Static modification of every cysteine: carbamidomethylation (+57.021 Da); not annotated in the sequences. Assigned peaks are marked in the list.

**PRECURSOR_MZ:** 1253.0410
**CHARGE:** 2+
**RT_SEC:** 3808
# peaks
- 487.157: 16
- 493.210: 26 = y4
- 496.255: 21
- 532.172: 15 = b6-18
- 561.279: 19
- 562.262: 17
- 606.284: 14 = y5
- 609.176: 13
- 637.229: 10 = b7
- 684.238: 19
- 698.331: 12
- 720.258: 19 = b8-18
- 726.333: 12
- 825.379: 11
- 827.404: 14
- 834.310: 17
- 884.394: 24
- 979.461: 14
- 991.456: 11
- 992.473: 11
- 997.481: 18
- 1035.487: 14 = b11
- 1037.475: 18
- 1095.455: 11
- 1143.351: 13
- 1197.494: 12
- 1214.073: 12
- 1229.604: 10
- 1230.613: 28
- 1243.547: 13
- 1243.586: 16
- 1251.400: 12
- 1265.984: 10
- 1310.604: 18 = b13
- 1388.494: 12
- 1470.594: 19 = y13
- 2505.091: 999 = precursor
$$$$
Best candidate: SCGGTSSTLALQFDDSGNTLDCAK 60%
Precursor neutral mass: 2504.067 Da

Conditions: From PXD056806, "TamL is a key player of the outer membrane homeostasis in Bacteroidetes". Sample from Flavobacterium johnsoniae. Experimental condition: medium: CYE medium. Protease used: trypsin. The instrument used was timsTOF Pro.